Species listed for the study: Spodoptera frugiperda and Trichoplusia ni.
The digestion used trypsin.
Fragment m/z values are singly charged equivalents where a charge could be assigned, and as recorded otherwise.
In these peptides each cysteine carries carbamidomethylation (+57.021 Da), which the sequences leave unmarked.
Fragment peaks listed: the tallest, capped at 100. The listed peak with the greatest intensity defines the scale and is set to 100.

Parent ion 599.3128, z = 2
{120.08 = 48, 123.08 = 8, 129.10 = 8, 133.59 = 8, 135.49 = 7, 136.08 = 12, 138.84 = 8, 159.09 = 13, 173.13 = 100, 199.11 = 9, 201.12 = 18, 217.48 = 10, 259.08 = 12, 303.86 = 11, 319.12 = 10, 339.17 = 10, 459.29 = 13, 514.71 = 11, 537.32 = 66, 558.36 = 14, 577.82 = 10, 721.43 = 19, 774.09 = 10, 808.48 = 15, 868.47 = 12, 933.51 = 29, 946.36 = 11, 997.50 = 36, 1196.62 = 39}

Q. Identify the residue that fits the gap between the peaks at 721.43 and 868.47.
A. A gap of 147.04 fits methionine (M) with oxidation, residue mass 147.04.

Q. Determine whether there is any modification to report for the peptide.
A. Yes. Modification list: oxidation on M4.

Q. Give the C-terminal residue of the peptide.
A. K (lysine).

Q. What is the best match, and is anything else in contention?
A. SLEM[Oxidation]YVQALK
Confidence: high

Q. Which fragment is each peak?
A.
m/z 129.10: y1-H2O
m/z 136.08: Imm-Y
m/z 173.13: a2
m/z 201.12: b2
m/z 459.29: y4
m/z 558.36: y5
m/z 721.43: y6
m/z 868.47: y7
m/z 933.51: y8-CH4SO
m/z 997.50: y8

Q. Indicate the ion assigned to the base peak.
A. m/z 173.13 is assigned as a2, that is, the first 2 residues (SL), charge 1+, minus CO.

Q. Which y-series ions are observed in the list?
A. y4, y5, y6, y7 and y8.

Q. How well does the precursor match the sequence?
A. We calculate m/z 599.3128, so the error is -0.1 ppm.

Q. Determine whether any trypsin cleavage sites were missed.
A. No missed cleavages.